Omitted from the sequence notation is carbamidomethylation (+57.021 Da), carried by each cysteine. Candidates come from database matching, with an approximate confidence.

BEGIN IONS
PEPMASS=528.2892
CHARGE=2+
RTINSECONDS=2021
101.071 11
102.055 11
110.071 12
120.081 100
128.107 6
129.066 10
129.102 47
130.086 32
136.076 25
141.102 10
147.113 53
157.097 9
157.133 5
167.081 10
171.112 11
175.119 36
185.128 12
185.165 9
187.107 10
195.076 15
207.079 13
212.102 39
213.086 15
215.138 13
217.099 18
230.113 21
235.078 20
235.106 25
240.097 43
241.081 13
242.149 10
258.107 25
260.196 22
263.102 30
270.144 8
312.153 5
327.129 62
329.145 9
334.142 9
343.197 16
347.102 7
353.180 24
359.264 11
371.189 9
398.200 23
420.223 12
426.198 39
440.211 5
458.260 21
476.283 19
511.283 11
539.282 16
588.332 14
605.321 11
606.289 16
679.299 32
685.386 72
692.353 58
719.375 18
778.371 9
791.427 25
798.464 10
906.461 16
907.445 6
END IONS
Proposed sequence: QEIPNDVLK (prob. 0.99)
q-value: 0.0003 | Residues the ladder does not order: Q1-E2, N5-D6
What each peak is: 101.071 -> a1, 102.055 -> immonium E, 129.102 -> y1-H2O, 130.086 -> y1-NH3, 147.113 -> y1, 230.113 -> a2, 240.097 -> b2-H2O, 241.081 -> b2-NH3, 258.107 -> b2, 260.196 -> y2, 327.129 -> int PND, 329.145 -> int NDV, 343.197 -> y6++, 353.180 -> b3-H2O, 359.264 -> y3, 371.189 -> b3, 426.198 -> int PNDV, 440.211 -> int IPND, 539.282 -> int PNDVL, 588.332 -> y5, 679.299 -> b6-H2O, 685.386 -> y6, 778.371 -> b7-H2O, 798.464 -> y7
Likely interfering peptide: FDVSESTIR/2 at m/z 527.26, with 175.119 -> y1, 263.102 -> b2, 476.283 -> y4, 605.321 -> y5, 692.353 -> y6, 791.427 -> y7

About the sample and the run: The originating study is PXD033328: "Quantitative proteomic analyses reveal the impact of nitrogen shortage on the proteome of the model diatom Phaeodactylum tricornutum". Taxon: Phaeodactylum tricornutum. Conditions of this sample: strain: Pt1 CCMP2561; material: cells; time: 7 days. Digested with trypsin. Spectra from Q Exactive HF, fragmentation method HCD.